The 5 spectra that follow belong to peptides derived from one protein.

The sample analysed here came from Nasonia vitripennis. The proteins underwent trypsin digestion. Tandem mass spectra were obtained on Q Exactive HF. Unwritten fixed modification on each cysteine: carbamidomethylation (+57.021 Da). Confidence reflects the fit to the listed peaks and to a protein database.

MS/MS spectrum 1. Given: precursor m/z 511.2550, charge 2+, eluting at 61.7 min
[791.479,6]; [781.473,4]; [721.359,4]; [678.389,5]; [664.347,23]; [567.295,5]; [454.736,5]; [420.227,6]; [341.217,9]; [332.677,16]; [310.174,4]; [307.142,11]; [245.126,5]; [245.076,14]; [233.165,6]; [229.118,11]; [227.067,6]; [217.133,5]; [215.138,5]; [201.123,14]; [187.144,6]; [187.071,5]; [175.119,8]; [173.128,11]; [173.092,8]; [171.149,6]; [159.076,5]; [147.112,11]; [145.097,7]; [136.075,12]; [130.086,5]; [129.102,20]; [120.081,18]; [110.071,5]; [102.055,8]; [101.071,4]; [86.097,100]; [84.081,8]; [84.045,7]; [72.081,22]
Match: EDIPFICK - very strong
Labelled peaks: 86.097 = immonium L/I; 664.347 = y5; 129.102 = y1-H2O; 120.081 = immonium F; 332.677 = y5++; 201.123 = internal DI-CO; 245.076 = b2; 307.142 = y2; 147.112 = y1; 229.118 = internal DI; 84.081 = immonium K-NH3; 102.055 = a1; 84.045 = immonium E-H2O; 227.067 = b2-H2O; 420.227 = y3; 245.126 = internal PF; 130.086 = y1-NH3; 217.133 = internal PF-CO; 567.295 = y4

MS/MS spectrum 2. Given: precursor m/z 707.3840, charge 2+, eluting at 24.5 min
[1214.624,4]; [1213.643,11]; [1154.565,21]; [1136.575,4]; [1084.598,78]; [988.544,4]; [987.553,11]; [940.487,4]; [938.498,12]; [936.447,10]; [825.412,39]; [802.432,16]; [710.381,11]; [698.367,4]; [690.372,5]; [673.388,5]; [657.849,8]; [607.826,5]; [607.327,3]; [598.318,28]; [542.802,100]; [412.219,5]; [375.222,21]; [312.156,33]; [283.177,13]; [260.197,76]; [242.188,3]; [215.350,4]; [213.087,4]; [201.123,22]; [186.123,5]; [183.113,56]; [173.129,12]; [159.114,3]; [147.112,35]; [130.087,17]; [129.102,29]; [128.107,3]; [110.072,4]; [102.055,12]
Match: VTEPGKEQAVDLK - very strong
Labelled peaks: 542.802 = y10++; 1084.598 = y10; 260.197 = y2; 183.113 = b2-H2O; 147.112 = y1; 312.156 = b3-H2O; 129.102 = y1-H2O; 598.318 = y11-H2O++; 201.123 = b2; 375.222 = y3; 1154.565 = b11; 130.087 = y1-NH3; 802.432 = y7; 283.177 = internal PGK; 102.055 = immonium E; 173.129 = a2; 1213.643 = y11; 987.553 = y9; 657.849 = y12++; 673.388 = y6; 186.123 = internal GK; 412.219 = internal EPGK; 242.188 = y2-H2O; 607.327 = y11++

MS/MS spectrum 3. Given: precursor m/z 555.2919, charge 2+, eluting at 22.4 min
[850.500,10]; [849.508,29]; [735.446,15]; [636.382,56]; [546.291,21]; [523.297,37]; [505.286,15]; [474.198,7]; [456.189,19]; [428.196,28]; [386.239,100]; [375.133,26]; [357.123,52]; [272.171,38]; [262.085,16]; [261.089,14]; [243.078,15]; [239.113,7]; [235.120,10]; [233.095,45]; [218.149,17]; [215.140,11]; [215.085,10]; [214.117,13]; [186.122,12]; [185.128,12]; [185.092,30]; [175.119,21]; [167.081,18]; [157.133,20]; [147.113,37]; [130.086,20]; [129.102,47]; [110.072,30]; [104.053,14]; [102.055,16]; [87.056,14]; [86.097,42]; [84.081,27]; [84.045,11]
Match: EMNVIHPAAK - very strong
Labelled peaks: 386.239 = y4; 636.382 = y6; 357.123 = b3-H2O; 129.102 = y1-H2O; 233.095 = a2; 86.097 = immonium L/I; 147.113 = y1; 523.297 = y5; 110.072 = immonium H; 84.081 = immonium K-NH3; 375.133 = b3; 546.291 = p-H2O++; 130.086 = y1-NH3; 456.189 = b4-H2O; 218.149 = y2; 102.055 = a1; 243.078 = b2-H2O; 735.446 = y7; 87.056 = immonium N; 261.089 = b2; 104.053 = immonium M; 214.117 = internal NV; 186.122 = internal NV-CO; 84.045 = immonium E-H2O; 235.120 = internal HP; 474.198 = b4

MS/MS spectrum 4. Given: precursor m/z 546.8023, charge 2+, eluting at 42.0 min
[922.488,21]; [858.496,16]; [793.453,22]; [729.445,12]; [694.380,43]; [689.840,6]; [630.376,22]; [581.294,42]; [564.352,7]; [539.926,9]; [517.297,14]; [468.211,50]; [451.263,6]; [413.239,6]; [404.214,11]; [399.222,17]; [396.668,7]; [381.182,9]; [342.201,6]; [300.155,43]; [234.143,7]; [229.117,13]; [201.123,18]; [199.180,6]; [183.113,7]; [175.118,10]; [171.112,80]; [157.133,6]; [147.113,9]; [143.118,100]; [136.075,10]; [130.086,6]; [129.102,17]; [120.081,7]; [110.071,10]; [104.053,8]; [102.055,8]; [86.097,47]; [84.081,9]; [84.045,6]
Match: AVEVLISM(ox)SK - very strong
Labelled peaks: 143.118 = a2; 171.112 = b2; 468.211 = y4; 86.097 = immonium L/I; 300.155 = b3; 694.380 = y6; 581.294 = y5; 793.453 = y7; 630.376 = y6-CH4SO; 922.488 = y8; 201.123 = internal IS; 129.102 = y1-H2O; 399.222 = b4; 858.496 = y8-CH4SO; 517.297 = y5-CH4SO; 229.117 = internal VE; 729.445 = y7-CH4SO; 404.214 = y4-CH4SO; 84.081 = immonium K-NH3; 381.182 = y3; 147.113 = y1; 104.053 = immonium M; 102.055 = immonium E; 183.113 = internal IS-H2O; 234.143 = y2; 84.045 = immonium E-H2O; 342.201 = internal EVL; 130.086 = y1-NH3

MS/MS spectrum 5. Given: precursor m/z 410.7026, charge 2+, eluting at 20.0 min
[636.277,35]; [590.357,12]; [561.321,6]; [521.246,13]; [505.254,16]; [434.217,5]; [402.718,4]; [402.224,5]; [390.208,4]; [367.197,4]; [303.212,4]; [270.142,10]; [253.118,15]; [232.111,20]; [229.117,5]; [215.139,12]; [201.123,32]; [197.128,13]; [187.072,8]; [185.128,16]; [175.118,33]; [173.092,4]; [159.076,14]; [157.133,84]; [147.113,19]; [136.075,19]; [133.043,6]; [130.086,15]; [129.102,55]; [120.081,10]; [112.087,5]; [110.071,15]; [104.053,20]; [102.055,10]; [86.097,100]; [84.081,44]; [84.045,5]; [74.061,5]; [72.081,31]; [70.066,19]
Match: AIDMTNR - very strong
Labelled peaks: 86.097 = immonium L/I; 157.133 = a2; 636.277 = y5; 175.118 = y1; 201.123 = internal ID-CO; 104.053 = immonium M; 185.128 = b2; 521.246 = y4; 74.061 = immonium T; 229.117 = internal ID; 112.087 = immonium R-NH3; 390.208 = y3

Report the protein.
T-complex protein 1 subunit delta (100118805, A0A7M7G3I7).

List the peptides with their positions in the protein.
EMNVIHPAAK (70-79), AVEVLISMSK (134-143), AIDMTNR (144-150), VTEPGKEQAVDLK (184-196), EDIPFICK (322-329).

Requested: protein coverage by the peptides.
Covered: 48 of 530 residues = 9%.